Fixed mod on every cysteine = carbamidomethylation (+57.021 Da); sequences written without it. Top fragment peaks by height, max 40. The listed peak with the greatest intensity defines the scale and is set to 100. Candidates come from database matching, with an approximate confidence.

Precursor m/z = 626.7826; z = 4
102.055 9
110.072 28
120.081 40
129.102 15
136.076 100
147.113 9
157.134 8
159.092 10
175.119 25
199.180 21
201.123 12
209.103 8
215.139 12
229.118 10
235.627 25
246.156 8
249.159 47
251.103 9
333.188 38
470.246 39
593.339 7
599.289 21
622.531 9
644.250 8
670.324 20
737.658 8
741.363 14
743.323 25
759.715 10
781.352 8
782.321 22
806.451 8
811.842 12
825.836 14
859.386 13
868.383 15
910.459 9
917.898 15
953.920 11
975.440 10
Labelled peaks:
| m/z | ion |
|---|---|
| 102.06 | imm E |
| 110.07 | imm H |
| 136.08 | imm Y |
| 175.12 | y1 |
| 201.12 | internal-SL |
| 229.12 | internal-ID |
| 235.63 | y4^2 |
| 246.16 | y2 |
| 249.16 | a2 |
| 333.19 | y3 |
| 470.25 | y4 |
| 599.29 | y5 |
| 622.53 | parent-NH3^4 |
| 670.32 | y6 |
| 741.36 | y7 |
| 743.32 | y19^3 |
| 975.44 | y17^2 |
Proposed peptides:
1. YIDYTMYYALLDSLAAEHSAR, carrying a calcium ion in place of two protons (+37.947 Da) at an undetermined site (90%)
Measured neutral mass: 2503.101 Da

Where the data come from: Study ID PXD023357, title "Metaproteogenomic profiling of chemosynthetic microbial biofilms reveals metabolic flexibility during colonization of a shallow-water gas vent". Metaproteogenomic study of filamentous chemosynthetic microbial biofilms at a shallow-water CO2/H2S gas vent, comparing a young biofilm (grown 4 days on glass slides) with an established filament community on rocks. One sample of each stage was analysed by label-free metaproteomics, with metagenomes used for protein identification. The sample: organism: microbial mat metagenome (Epsilon- and Gammaproteobacteria); material: filamentous microbial biofilm; setting: shallow-water marine gas vent, about 3 m depth; extract: total protein, Laemmli buffer and urea, in-gel trypsin digest; method: label-free nanoLC-MS/MS, C18, Q Exactive HF, data-dependent acquisition. Proteolysis was carried out with trypsin.